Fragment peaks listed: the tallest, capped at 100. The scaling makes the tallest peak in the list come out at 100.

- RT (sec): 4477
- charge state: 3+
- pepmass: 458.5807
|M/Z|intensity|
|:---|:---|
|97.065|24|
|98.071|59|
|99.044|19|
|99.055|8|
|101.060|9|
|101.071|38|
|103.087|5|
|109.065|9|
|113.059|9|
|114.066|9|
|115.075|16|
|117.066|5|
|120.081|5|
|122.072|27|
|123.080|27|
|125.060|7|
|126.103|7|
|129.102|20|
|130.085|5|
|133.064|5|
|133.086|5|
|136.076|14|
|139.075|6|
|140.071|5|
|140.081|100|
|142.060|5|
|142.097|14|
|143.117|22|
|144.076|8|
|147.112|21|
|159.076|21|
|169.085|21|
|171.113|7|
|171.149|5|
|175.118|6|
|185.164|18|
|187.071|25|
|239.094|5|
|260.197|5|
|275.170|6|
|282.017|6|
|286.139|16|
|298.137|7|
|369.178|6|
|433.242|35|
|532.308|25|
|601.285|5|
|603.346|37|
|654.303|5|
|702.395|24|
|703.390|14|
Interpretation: DAVVDTAVAVGTGAK
ID confidence: 0.99
Chemical formula: C58H100N16O22
From protein: Uncharacterized protein (CHLRE_14g632350v5, A0A2K3CYS9)
Position in protein: 164-178
Residues whose order the peaks leave open: D1-A2, V4-T6, A7-V8, G11-T12, G13-A14
What each peak is: 129.102 (y1-18), 130.085 (y1-17), 147.112 (y1), 159.076 (a2), 187.071 (b2), 275.170 (y3), 286.139 (b3), 433.242 (y5), 532.308 (y6), 601.285 (b6), 603.346 (y7), 654.303 (b7-18)

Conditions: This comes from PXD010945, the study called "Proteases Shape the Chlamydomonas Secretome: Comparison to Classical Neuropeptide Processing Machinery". The sample was prepared from Chlamydomonas reinhardtii. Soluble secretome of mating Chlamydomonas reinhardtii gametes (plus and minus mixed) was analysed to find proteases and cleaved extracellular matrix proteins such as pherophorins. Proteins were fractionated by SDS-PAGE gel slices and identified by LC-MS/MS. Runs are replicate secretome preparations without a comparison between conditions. Conditions of this sample: material: soluble secretome of mating gametes; extract: SDS-PAGE gel slice, tryptic digest. Peptides were produced with trypsin as the protease. Run on Orbitrap Fusion.